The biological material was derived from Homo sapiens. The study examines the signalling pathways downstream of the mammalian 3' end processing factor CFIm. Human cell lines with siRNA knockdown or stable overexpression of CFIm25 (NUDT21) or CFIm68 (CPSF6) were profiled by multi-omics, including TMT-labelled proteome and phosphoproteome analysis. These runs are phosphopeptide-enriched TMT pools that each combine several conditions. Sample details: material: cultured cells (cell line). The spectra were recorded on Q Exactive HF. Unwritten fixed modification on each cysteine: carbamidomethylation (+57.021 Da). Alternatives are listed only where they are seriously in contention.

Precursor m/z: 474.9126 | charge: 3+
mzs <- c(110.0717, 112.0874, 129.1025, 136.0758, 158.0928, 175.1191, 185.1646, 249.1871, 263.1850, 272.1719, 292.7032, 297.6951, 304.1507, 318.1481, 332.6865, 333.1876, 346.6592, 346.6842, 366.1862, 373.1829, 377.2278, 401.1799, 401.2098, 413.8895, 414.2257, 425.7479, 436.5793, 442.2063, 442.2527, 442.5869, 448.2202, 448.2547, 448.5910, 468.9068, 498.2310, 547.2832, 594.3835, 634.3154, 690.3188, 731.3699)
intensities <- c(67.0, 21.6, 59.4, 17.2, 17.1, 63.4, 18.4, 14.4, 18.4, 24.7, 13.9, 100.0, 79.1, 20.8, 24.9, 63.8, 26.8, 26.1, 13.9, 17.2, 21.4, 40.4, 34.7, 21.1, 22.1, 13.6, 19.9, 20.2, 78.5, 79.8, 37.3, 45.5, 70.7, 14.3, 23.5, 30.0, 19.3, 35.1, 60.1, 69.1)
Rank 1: LVRRS[+79.9663]PSVDSAR
Posterior probability: 99%
Modifications: phosphorylation on S5
Chemical formula: C55H100N21O21P
Calculated monoisotopic mass: 1421.7140 Da
Error: +1.4 ppm
Explained intensity: 48%
Backbone bonds with an ion: 7 of 11
Protein match: Splicing regulator ARVCF (ARVCF, O00192)
Taxon: Homo sapiens
Observed mass: 1421.716 Da
Ion assignments: {"297.6951": "b5-H3PO4^2+", "442.5869": "precursor-H3PO4^3+ M+1", "442.2527": "precursor-H3PO4^3+", "731.3699": "y7", "333.1876": "y3", "175.1191": "y1", "448.2202": "y4", "634.3154": "y6", "547.2832": "y5", "346.6842": "b5^2+", "112.0874": "imm R-NH3", "594.3835": "b5-H3PO4", "185.1646": "a2", "263.1850": "b4^2+", "158.0928": "y1-NH3", "468.9068": "precursor-H2O^3+", "366.1862": "y7^2+"}